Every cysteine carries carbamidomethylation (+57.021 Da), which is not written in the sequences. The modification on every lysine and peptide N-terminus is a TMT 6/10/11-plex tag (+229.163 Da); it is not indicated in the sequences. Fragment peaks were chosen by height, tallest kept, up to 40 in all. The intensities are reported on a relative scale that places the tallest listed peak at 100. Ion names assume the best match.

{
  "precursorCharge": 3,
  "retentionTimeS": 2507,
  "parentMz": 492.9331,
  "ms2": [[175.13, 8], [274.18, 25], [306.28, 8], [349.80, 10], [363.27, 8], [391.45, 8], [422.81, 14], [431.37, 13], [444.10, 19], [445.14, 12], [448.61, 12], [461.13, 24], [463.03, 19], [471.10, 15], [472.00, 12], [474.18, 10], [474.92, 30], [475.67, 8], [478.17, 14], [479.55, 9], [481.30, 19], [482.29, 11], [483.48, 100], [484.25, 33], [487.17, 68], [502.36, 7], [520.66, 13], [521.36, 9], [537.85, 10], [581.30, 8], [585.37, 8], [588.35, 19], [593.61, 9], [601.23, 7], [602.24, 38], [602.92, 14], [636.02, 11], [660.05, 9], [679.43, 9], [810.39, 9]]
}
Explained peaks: 175.13 y1 +R; 274.18 y2 +V; 474.18 y4 +AE; 588.35 y5 +N; 363.27 y6^2 +H; 448.61 y8^2 +NG; 581.30 b3 +HTI; 502.36 b7^2; 537.85 b8^2 +A; 602.24 b9^2 +E; 487.17 prec-18^3
Leading candidate: HTINGHNAEVR, 99%
PTMs: only the fixed ones
Formula: C59[13C]4H102N21[15N]O19
Theoretical neutral mass: 1475.7796 Da
Mass error: -1.4 ppm
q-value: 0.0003
Termini: one end was not made by the enzyme

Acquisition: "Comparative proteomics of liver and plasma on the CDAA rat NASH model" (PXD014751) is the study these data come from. Taxon: Rattus norvegicus. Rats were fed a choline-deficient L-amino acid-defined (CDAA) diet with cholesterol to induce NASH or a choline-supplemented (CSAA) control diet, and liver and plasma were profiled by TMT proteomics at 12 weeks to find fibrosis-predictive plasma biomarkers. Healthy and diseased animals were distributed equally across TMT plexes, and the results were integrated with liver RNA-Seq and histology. Conditions of this sample: strain: Han Wistar (RjHan:WI); time: 12 weeks on diet; diet: CDAA and CSAA animals mixed in one TMT plex. The proteins were cleaved with trypsin. The instrument was Orbitrap Fusion Lumos, and the fragmentation method was CID. Low-resolution MS/MS; allow 0.5 m/z on fragment masses.